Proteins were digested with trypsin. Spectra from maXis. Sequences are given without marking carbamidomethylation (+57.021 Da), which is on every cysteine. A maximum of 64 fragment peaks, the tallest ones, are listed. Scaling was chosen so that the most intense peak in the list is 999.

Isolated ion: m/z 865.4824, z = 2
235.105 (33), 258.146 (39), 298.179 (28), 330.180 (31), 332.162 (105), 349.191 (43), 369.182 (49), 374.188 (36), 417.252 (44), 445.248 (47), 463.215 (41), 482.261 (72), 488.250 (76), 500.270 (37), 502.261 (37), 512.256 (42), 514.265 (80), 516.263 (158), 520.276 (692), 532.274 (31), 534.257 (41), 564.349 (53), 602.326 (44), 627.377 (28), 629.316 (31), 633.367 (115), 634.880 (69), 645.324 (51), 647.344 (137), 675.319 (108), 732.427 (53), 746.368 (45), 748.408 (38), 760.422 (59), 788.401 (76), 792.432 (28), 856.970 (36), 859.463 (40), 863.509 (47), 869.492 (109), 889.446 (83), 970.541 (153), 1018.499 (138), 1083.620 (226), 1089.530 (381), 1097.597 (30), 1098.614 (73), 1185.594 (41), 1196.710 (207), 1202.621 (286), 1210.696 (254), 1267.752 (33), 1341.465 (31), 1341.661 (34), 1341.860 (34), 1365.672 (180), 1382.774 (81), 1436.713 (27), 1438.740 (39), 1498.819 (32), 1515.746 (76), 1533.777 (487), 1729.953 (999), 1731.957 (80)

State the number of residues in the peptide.
15 residues.

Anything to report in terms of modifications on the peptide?
No, none.

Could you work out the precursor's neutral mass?
The value is 1728.950 Da, the product of (m/z − 1.00728) and 2.

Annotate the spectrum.
1729.953 [prec+]; 520.276 [y4+]; 1210.696 [b11+]; 1083.620 [y9+]; 1196.710 [y10+]; 970.541 [y8+]; 647.344 [b6+]; 633.367 [y5+]; 869.492 [y7+]; 1382.774 [y12+]; 760.422 [b7+]; 732.427 [y6+]; 534.257 [b5+]; 463.215 [b4+]; 258.146 [y2-H2O+]; 502.261 [y4-H2O+]; 856.970 [prec-NH3++]; 235.105 [b2+]; 1267.752 [y11+]; 330.180 [b3-H2O+]; 1097.597 [b10+]; 792.432 [b14++]

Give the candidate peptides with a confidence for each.
* FSLDALITHVLPFEK, probability 0.99

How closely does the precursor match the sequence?
The computed m/z is 865.4798; the error is therefore +3.0 ppm.

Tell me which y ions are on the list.
y4, y5, y6, y7, y8, y9, y10, y11 and y12.

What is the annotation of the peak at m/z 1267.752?
m/z 1267.752 represents y11+, namely the last 11 residues (ALITHVLPFEK), charge 1+.